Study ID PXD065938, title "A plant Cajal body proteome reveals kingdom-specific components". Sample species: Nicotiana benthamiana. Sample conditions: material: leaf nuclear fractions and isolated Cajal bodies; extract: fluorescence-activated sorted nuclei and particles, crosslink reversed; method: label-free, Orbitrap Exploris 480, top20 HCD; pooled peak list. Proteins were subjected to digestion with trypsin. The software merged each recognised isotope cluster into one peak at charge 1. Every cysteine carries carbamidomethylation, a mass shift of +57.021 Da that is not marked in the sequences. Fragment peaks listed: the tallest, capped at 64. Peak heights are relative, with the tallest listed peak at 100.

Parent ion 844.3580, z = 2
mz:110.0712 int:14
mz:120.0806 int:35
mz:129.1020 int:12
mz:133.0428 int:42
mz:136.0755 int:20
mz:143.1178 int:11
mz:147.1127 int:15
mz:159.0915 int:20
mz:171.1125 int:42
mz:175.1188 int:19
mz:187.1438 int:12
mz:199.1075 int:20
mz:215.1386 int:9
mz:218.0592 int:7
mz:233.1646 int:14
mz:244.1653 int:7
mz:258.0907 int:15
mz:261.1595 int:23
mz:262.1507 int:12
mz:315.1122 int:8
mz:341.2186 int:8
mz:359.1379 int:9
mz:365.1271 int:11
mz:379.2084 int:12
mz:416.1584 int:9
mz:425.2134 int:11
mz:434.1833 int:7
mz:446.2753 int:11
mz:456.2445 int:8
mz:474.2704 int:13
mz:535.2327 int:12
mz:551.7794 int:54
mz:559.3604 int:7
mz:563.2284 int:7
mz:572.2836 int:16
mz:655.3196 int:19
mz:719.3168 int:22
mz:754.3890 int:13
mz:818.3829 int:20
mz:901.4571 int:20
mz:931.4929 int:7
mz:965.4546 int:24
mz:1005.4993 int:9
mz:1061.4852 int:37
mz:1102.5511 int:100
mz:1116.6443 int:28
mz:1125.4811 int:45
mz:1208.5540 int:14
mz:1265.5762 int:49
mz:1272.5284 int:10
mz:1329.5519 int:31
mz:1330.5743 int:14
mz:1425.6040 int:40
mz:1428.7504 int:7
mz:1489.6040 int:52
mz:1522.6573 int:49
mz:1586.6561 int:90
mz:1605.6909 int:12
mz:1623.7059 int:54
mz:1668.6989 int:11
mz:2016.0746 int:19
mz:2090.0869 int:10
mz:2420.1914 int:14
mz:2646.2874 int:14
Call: TPCGFCFVM[Oxidation]FYSR [99%]
Mods: oxidation on M9 | Monoisotopic mass: 1686.6993 Da | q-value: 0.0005 | Observed mass: 1686.701 Da
Explained peaks:
y_1 +R 175.1188
y_2 +S 262.1507
y_3 +Y 425.2134
y_4 +F 572.2836
y_5 +M[Oxidation] 719.3168
y_6 +V 818.3829
y_7 +F 965.4546
y_8 +C 1125.4811
y_11 +CGF 1489.6040
y_12 +P 1586.6561
b_2 +TP 199.1075
b_3 +C 359.1379
b_4 +G 416.1584
b_5 +F 563.2284
y_5-CH4SO 655.3196
y_6-CH4SO 754.3890
y_7-CH4SO 901.4571
y_8-CH4SO 1061.4852
y_9-CH4SO 1208.5540
y_10-CH4SO 1265.5762
y_11-CH4SO 1425.6040
y_12-CH4SO 1522.6573
a_2 171.1125
a_5 535.2327
internal-PCG 315.1122
internal-CGF 365.1271
imm(F) 120.0806
imm(C(cam)) 133.0428
imm(Y) 136.0755